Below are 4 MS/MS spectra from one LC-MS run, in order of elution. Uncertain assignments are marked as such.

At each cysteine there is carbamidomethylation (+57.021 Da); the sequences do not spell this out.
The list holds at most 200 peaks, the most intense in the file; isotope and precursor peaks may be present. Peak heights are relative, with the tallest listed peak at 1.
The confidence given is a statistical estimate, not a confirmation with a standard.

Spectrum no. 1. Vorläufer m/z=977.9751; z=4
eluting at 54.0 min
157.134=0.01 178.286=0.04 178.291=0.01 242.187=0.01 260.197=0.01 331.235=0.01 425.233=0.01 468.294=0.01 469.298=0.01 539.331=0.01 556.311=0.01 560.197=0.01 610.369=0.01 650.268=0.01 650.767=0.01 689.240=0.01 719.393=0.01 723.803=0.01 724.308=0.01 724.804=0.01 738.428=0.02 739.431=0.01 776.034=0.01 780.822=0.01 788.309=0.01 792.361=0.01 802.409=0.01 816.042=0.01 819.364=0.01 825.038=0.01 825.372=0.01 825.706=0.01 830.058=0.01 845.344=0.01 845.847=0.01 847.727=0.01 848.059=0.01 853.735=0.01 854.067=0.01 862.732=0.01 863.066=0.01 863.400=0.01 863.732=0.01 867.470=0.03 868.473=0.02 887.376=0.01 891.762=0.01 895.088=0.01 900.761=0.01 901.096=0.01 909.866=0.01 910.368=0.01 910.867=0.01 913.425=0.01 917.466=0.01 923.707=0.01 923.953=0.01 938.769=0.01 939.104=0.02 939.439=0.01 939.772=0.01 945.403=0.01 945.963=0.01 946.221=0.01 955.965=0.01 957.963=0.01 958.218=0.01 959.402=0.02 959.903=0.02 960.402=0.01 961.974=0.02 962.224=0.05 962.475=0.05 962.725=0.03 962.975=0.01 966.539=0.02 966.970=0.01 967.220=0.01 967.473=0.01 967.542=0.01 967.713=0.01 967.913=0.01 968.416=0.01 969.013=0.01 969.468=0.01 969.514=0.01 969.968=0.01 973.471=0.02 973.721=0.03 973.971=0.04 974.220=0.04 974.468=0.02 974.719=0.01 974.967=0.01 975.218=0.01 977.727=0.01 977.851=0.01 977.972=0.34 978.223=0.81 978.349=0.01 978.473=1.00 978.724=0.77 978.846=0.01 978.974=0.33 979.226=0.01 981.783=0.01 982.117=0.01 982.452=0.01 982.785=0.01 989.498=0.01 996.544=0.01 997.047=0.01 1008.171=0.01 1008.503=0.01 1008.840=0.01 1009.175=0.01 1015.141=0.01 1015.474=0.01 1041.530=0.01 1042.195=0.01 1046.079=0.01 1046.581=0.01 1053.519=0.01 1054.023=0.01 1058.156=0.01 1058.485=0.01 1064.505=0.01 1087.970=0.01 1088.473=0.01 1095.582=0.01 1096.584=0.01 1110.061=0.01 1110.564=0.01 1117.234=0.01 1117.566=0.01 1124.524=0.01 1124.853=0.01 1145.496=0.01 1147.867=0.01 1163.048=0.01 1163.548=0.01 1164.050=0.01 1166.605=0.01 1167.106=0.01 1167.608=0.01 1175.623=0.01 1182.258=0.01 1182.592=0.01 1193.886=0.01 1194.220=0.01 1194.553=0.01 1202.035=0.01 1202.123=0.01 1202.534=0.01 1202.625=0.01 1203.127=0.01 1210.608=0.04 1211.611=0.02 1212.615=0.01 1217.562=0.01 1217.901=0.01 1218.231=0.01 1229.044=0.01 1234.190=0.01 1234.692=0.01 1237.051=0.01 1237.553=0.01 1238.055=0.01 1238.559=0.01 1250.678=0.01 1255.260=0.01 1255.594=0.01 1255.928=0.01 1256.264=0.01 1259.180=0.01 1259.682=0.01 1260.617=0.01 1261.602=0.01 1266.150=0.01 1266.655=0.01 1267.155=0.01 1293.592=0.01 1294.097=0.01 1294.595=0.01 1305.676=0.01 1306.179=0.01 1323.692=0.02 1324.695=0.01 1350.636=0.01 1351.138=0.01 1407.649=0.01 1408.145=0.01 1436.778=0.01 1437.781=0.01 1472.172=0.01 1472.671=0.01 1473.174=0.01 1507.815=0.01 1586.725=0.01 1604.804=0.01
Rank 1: MSM[Oxidation]GHEVVGHW[Dioxidation]FNEEVKENLALLDEVEQAAHALK
Confidence: low, 45%
Other possibilities: M[Oxidation]SMGHEVVGHW[Dioxidation]FNEEVKENLALLDEVEQAAHALK (low, 40%)
Localization is not certain.
Source protein: UPF0231 protein YacL (yacL, P0A8E6)
Assigned peaks (best match):
| m/z | ion |
|---|---|
| 260.197 | y2 +LK |
| 331.235 | y3 +A |
| 468.294 | y4 +H |
| 539.331 | y5 +A |
| 610.369 | y6 +A |
| 738.428 | y7 +Q |
| 867.470 | y8 +E |
| 966.539 | y9 +V |
| 1095.582 | y10 +E |
| 1210.608 | y11 +D |
| 1323.692 | y12 +L |
| 1436.778 | y13 +L |
| 1507.815 | y14 +A |
| 996.544 | y18++ |
| 1046.079 | y19++ +V |
| 1305.676 | y23++ |
| 1008.171 | y26+++ +GHW[Dioxidation] |
| 1117.234 | y29+++ +EVV |
| 560.197 | b5 |
| 689.240 | b6 +E |
| 788.309 | b7 +V |
| 887.376 | b8 +V |
| 650.268 | b11++ +GHW[Dioxidation] |
| 723.803 | b12++ +F |
| 780.822 | b13++ +N |
| 845.344 | b14++ +E |
| 909.866 | b15++ +E |
| 959.402 | b16++ +V |
| 1087.970 | b18++ +KE |
| 1237.051 | b21++ +NLA |
| 825.038 | b21+++ |
| 1293.592 | b22++ +L |
| 862.732 | b22+++ |
| 1407.649 | b24++ +LD |
| 938.769 | b24+++ |
| 1472.172 | b25++ +E |
| 981.783 | b25+++ |
| 1147.867 | b30+++ |
| 242.187 | y2-H2O |
| 425.233 | y8-H2O++ |
| 1166.605 | y21-NH3++ |
| 724.308 | b7-CH4SO |
| 961.974 | parent-CH4SO++++ |
| 973.471 | parent-H2O++++ |
| 973.721 | parent-NH3++++ |
| 977.972 | parent++++ |
| 469.298 | y4 isotope |
| 650.767 | b11++ isotope |
| 739.431 | y7 isotope |
| 825.372 | b21+++ isotope |
| 825.706 | b21+++ 2nd isotope |
| 845.847 | b14++ isotope |
| 863.066 | b22+++ isotope |
| 863.400 | b22+++ 2nd isotope |
| 863.732 | b22+++ 3rd isotope |
| 868.473 | y8 isotope |
| 910.368 | b15++ isotope |
| 910.867 | b15++ 2nd isotope |
| 939.104 | b24+++ isotope |
| 939.439 | b24+++ 2nd isotope |
| 939.772 | b24+++ 3rd isotope |
| 959.903 | b16++ isotope |
| 960.402 | b16++ 2nd isotope |
| 962.224 | parent-CH4SO++++ isotope |
| 962.475 | parent-CH4SO++++ 2nd isotope |
| 962.725 | parent-CH4SO++++ 3rd isotope |
| 973.971 | parent-NH3++++ isotope |
| 974.220 | parent-NH3++++ 2nd isotope |
| 974.468 | parent-NH3++++ 3rd isotope |
| 978.223 | parent++++ isotope |
| 978.473 | parent++++ 2nd isotope |
| 978.724 | parent++++ 3rd isotope |
| 982.117 | b25+++ isotope |
| 982.452 | b25+++ 2nd isotope |
| 982.785 | b25+++ 3rd isotope |
| 997.047 | y18++ isotope |
| 1008.503 | y26+++ isotope |
| 1008.840 | y26+++ 2nd isotope |
| 1009.175 | y26+++ 3rd isotope |
| 1046.581 | y19++ isotope |
| 1088.473 | b18++ isotope |
| 1096.584 | y10 isotope |
| 1117.566 | y29+++ isotope |
| 1167.106 | y21-NH3++ isotope |
| 1167.608 | y21-NH3++ 2nd isotope |
| 1211.611 | y11 isotope |
| 1212.615 | y11 2nd isotope |
| 1237.553 | b21++ isotope |
| 1238.055 | b21++ 2nd isotope |
| 1238.559 | b21++ 3rd isotope |
| 1294.097 | b22++ isotope |
| 1294.595 | b22++ 2nd isotope |
| 1306.179 | y23++ isotope |
| 1324.695 | y12 isotope |
| 1408.145 | b24++ isotope |
| 1437.781 | y13 isotope |
| 1472.671 | b25++ isotope |
| 1473.174 | b25++ 2nd isotope |

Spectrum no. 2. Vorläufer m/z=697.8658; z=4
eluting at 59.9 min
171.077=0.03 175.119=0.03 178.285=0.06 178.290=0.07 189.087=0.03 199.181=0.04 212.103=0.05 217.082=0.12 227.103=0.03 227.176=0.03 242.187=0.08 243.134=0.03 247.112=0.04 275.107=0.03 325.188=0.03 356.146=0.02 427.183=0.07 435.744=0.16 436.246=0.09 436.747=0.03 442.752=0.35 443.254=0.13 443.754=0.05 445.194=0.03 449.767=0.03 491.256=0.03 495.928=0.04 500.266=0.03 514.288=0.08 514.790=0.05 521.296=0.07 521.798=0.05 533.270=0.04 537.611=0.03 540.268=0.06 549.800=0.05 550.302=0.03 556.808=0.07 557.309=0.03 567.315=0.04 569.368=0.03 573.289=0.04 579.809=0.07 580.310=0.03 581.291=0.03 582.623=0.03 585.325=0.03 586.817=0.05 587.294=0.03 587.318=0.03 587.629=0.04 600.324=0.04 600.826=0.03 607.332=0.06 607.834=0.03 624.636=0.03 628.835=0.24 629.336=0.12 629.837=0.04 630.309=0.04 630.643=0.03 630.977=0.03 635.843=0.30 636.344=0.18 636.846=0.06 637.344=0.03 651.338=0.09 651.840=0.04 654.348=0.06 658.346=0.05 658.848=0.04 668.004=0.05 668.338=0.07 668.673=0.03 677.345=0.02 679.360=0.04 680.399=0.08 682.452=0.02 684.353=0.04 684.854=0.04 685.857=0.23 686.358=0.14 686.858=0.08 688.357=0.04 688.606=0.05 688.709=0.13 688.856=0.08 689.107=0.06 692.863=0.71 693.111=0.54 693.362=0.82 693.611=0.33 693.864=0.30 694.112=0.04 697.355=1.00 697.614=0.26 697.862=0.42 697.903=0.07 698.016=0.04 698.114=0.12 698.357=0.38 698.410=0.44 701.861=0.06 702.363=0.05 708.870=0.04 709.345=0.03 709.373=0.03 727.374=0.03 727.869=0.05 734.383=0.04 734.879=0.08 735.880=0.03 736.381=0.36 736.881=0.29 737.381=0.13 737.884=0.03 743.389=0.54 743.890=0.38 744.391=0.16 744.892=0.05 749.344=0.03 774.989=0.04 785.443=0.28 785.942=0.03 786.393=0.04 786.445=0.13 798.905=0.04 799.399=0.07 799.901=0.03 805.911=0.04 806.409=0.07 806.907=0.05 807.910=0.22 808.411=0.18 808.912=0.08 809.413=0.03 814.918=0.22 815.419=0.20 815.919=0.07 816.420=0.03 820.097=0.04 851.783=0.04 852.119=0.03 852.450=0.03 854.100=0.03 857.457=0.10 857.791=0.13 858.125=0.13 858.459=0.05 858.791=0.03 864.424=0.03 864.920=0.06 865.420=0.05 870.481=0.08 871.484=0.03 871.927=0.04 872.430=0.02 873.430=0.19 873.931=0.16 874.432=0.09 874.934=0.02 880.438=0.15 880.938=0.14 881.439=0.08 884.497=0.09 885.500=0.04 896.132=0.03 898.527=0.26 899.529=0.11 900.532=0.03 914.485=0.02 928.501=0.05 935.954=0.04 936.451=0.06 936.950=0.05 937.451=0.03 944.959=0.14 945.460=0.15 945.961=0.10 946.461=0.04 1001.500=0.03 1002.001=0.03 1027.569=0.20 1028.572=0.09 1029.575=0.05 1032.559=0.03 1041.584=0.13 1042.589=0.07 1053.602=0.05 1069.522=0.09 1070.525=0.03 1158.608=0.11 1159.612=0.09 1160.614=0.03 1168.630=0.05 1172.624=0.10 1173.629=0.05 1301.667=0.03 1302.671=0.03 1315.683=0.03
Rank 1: TDLDKLVIEM[Oxidation]ETNGTIDPE[Methyl]EAIRR
Confidence: very low, 30%
Other possibilities: TDLDKLVIEM[Oxidation]ETNGTIDPEE[Methyl]AIRR (very low, 30%); TDLDKLVIEM[Oxidation]ETNGTIDPEEAIR[Methyl]R (very low, 15%); TDLDKLVIEM[Oxidation]E[Methyl]TNGTIDPEEAIRR (very low, 10%)
Localization is not certain.
Assigned peaks (best match):
| m/z | ion |
|---|---|
| 175.119 | y1 +R |
| 884.497 | y7 |
| 442.752 | y7++ |
| 500.266 | y8++ +D |
| 556.808 | y9++ +I |
| 607.332 | y10++ +T |
| 635.843 | y11++ +G |
| 692.863 | y12++ +N |
| 743.389 | y13++ +T |
| 495.928 | y13+++ |
| 807.910 | y14++ +E |
| 1172.624 | y20++ |
| 217.082 | b2 +TD |
| 445.194 | b4 +LD |
| 573.289 | b5 +K |
| 785.443 | b7 +LV |
| 898.527 | b8 +I |
| 449.767 | b8++ |
| 1027.569 | b9 +E |
| 514.288 | b9++ |
| 1001.500 | b18++ |
| 491.256 | y8-H2O++ |
| 684.353 | y12-NH3++ |
| 734.383 | y13-H2O++ |
| 734.879 | y13-NH3++ |
| 798.905 | y14-H2O++ |
| 799.399 | y14-NH3++ |
| 427.183 | b4-H2O |
| 189.087 | a2 |
| 693.362 | parent-H2O++++ |
| 697.862 | parent++++ |
| 242.187 | internal-KL |
| 243.134 | internal-IE |
| 356.146 | internal-DPE[Methyl] |
| 443.254 | y7++ isotope |
| 443.754 | y7++ 2nd isotope |
| 514.790 | b9++ isotope |
| 557.309 | y9++ isotope |
| 607.834 | y10++ isotope |
| 636.344 | y11++ isotope |
| 636.846 | y11++ 2nd isotope |
| 637.344 | y11++ 3rd isotope |
| 684.854 | y12-NH3++ isotope |
| 693.611 | parent-H2O++++ isotope |
| 693.864 | parent-H2O++++ 2nd isotope |
| 694.112 | parent-H2O++++ 3rd isotope |
| 698.114 | parent++++ isotope |
| 743.890 | y13++ isotope |
| 744.391 | y13++ 2nd isotope |
| 744.892 | y13++ 3rd isotope |
| 786.445 | b7 isotope |
| 799.901 | y14-NH3++ isotope |
| 808.411 | y14++ isotope |
| 808.912 | y14++ 2nd isotope |
| 809.413 | y14++ 3rd isotope |
| 885.500 | y7 isotope |
| 899.529 | b8 isotope |
| 900.532 | b8 2nd isotope |
| 1002.001 | b18++ isotope |
| 1028.572 | b9 isotope |
| 1029.575 | b9 2nd isotope |

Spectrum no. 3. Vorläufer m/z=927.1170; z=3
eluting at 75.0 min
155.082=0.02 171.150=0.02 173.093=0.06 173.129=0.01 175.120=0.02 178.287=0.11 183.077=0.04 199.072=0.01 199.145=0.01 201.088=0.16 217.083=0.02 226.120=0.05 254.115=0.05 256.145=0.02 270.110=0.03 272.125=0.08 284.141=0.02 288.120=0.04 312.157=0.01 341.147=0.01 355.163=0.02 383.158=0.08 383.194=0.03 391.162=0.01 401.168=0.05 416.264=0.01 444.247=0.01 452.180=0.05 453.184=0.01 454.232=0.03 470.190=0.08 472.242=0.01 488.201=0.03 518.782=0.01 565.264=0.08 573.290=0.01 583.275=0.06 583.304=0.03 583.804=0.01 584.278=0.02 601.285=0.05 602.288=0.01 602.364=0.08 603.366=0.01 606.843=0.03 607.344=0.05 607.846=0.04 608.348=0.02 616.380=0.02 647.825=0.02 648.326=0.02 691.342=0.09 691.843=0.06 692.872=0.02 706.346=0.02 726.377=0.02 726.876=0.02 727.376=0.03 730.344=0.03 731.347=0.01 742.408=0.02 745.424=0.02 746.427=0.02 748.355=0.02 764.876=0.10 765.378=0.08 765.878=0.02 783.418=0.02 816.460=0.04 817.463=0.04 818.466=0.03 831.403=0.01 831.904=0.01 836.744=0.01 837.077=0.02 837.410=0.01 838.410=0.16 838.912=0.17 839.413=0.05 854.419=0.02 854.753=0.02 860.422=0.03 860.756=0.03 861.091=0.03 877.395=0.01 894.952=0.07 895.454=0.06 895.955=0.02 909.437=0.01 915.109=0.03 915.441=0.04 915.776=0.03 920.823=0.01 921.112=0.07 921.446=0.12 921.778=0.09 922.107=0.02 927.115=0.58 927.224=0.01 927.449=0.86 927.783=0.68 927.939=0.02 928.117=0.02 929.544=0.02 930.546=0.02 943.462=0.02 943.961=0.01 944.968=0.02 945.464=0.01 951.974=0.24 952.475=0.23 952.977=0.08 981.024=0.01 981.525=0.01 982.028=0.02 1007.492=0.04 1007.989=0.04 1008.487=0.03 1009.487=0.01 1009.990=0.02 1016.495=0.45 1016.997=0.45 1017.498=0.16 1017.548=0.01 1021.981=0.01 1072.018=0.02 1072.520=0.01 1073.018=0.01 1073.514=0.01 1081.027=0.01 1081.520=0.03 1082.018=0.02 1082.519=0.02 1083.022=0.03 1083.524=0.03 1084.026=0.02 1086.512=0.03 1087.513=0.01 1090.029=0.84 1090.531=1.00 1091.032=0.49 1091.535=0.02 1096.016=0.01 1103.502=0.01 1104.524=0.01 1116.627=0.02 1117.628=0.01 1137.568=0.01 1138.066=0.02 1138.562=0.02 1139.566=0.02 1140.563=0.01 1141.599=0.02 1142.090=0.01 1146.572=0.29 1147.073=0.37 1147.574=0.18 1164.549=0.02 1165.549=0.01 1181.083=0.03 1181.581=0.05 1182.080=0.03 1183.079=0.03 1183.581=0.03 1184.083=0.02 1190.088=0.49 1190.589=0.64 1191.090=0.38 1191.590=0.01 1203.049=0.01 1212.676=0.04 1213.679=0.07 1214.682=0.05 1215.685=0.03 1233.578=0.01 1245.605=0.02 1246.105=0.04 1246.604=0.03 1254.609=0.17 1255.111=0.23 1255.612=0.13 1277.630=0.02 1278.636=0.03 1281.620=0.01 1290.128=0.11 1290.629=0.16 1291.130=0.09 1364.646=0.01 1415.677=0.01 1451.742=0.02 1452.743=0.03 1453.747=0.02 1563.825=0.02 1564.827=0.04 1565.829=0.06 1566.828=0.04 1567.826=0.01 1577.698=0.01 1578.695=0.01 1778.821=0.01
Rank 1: unknown

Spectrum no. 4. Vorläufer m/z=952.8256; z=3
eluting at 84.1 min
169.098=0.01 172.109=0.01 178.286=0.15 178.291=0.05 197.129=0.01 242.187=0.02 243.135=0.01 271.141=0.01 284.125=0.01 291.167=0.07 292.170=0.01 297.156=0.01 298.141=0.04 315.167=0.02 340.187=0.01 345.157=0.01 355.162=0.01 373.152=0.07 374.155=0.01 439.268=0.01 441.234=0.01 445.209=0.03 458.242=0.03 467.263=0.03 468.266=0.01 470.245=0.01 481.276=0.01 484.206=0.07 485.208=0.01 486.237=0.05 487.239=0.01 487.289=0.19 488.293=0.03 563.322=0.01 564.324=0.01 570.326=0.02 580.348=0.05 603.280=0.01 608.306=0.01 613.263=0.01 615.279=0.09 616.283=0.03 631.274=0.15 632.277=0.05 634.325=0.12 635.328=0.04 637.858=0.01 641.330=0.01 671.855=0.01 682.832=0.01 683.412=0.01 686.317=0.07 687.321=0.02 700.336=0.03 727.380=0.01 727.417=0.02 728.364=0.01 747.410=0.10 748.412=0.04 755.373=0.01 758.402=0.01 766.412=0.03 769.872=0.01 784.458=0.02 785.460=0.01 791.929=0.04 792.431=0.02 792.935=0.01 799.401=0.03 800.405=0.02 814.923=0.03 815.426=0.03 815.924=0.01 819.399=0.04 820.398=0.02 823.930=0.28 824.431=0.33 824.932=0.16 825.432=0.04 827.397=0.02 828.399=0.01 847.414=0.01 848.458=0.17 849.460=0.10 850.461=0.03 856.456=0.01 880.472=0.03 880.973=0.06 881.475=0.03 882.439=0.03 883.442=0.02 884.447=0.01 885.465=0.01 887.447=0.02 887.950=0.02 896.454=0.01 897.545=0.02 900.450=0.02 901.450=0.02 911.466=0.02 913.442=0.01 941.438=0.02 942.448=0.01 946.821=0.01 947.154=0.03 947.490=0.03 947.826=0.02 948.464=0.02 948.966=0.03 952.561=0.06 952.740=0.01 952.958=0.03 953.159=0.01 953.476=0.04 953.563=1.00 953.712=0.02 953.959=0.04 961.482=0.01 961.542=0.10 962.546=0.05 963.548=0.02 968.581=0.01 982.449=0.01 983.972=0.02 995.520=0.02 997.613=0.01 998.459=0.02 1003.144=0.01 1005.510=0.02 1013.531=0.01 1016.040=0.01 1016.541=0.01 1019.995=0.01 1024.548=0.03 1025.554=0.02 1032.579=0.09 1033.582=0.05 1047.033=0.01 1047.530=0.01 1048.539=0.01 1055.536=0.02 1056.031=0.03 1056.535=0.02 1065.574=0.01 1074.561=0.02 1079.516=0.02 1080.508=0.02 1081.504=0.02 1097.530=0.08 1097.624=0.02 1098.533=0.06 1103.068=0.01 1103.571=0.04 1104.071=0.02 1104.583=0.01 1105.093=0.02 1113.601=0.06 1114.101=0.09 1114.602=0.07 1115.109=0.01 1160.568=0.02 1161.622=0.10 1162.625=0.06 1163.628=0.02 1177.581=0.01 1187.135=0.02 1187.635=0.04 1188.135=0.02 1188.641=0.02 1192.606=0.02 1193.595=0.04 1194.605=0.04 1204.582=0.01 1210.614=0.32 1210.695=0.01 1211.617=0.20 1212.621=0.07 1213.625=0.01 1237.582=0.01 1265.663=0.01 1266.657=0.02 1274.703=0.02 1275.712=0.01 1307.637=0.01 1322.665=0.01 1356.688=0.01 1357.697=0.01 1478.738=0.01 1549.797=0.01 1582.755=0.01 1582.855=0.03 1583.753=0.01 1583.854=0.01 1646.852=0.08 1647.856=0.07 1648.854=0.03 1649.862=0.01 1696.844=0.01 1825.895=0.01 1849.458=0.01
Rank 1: GEPAEFPVNGVIPGW[Dioxidation]IEALTLM[Oxidation]PVGSK
Confidence: high, 85%
Other possibilities: none close
Mods: dioxidation on W15 and oxidation on M22; Elemental formula: C130H202N30O40S; Source protein: FKBP-type 22 kDa peptidyl-prolyl cis-trans isomerase (fklB, P0A9L3)
Assigned peaks:
| m/z | ion |
|---|---|
| 291.167 | y3 +GSK |
| 487.289 | y5 +PV |
| 634.325 | y6 +M[Oxidation] |
| 747.410 | y7 +L |
| 848.458 | y8 +T |
| 961.542 | y9 +L |
| 481.276 | y9++ |
| 1032.579 | y10 +A |
| 1161.622 | y11 +E |
| 1274.703 | y12 +I |
| 637.858 | y12++ |
| 1549.797 | y14 +GW[Dioxidation] |
| 1646.852 | y15 +P |
| 823.930 | y15++ |
| 880.472 | y16++ +I |
| 1113.601 | y21++ |
| 1187.135 | y22++ +F |
| 284.125 | b3 +GEP |
| 355.162 | b4 +A |
| 484.206 | b5 +E |
| 631.274 | b6 +F |
| 827.397 | b8 +PV |
| 941.438 | b9 +N |
| 998.459 | b10 +G |
| 1097.530 | b11 +V |
| 1210.614 | b12 +I |
| 1582.755 | b15 +PGW[Dioxidation] |
| 570.326 | y6-CH4SO |
| 683.412 | y7-CH4SO |
| 784.458 | y8-CH4SO |
| 897.545 | y9-CH4SO |
| 968.581 | y10-CH4SO |
| 1097.624 | y11-CH4SO |
| 1582.855 | y15-CH4SO |
| 791.929 | y15-CH4SO++ |
| 814.923 | y15-H2O++ |
| 1105.093 | y21-NH3++ |
| 613.263 | b6-H2O |
| 1079.516 | b11-H2O |
| 1080.508 | b11-NH3 |
| 1192.606 | b12-H2O |
| 1193.595 | b12-NH3 |
| 603.280 | a6 |
| 799.401 | a8 |
| 913.442 | a9 |
| 946.821 | parent-H2O+++ |
| 947.154 | parent-NH3+++ |
| 169.098 | internal-PA |
| 197.129 | internal-PV |
| 243.135 | internal-IE |
| 271.141 | internal-VNG |
| 298.141 | internal-EPA |
| 373.152 | internal-PGW[Dioxidation] |
| 445.209 | internal-PAEF |
| 458.242 | internal-FPVN |
| 467.263 | internal-PVNGV |
| 486.237 | internal-IPGW[Dioxidation] |
| 580.348 | internal-PVNGVI |
| 615.279 | internal-PGW[Dioxidation]IE |
| 641.330 | internal-PAEFPV |
| 686.317 | internal-PGW[Dioxidation]IEA |
| 292.170 | y3 isotope |
| 374.155 | internal-PGW[Dioxidation] isotope |
| 468.266 | internal-PVNGV isotope |
| 485.208 | b5 isotope |
| 487.239 | internal-IPGW[Dioxidation] isotope |
| 488.293 | y5 isotope |
| 616.283 | internal-PGW[Dioxidation]IE isotope |
| 632.277 | b6 isotope |
| 635.328 | y6 isotope |
| 687.321 | internal-PGW[Dioxidation]IEA isotope |
| 748.412 | y7 isotope |
| 785.460 | y8-CH4SO isotope |
| 792.431 | y15-CH4SO++ isotope |
| 792.935 | y15-CH4SO++ 2nd isotope |
| 800.405 | a8 isotope |
| 815.426 | y15-H2O++ isotope |
| 815.924 | y15-H2O++ 2nd isotope |
| 824.431 | y15++ isotope |
| 824.932 | y15++ 2nd isotope |
| 825.432 | y15++ 3rd isotope |
| 828.399 | b8 isotope |
| 849.460 | y8 isotope |
| 850.461 | y8 2nd isotope |
| 880.973 | y16++ isotope |
| 881.475 | y16++ 2nd isotope |
| 942.448 | b9 isotope |
| 947.490 | parent-NH3+++ isotope |
| 947.826 | parent-NH3+++ 2nd isotope |
| 962.546 | y9 isotope |
| 963.548 | y9 2nd isotope |
| 1033.582 | y10 isotope |
| 1081.504 | b11-NH3 isotope |
| 1098.533 | b11 isotope |
| 1114.101 | y21++ isotope |
| 1114.602 | y21++ 2nd isotope |
| 1115.109 | y21++ 3rd isotope |
| 1162.625 | y11 isotope |
| 1163.628 | y11 2nd isotope |
| 1187.635 | y22++ isotope |
| 1188.135 | y22++ 2nd isotope |
| 1188.641 | y22++ 3rd isotope |
| 1194.605 | b12-NH3 isotope |
| 1211.617 | b12 isotope |
| 1212.621 | b12 2nd isotope |
| 1213.625 | b12 3rd isotope |
| 1275.712 | y12 isotope |
| 1583.753 | b15 isotope |
| 1583.854 | y15-CH4SO isotope |
| 1647.856 | y15 isotope |
| 1648.854 | y15 2nd isotope |
| 1649.862 | y15 3rd isotope |

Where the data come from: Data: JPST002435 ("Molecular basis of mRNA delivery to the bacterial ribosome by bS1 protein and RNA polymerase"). The sample originates from Escherichia coli. Whole-cell cross-linking of E. coli, RpoB pull-down, digestion, peptide size-exclusion chromatography fractionation; LC-MS/MS on Orbitrap Fusion Lumos. Sample details: fraction: peptide SEC fraction 6. Digestion of the proteins employed trypsin. Instrument = Orbitrap Fusion Lumos; fragmentation = HCD.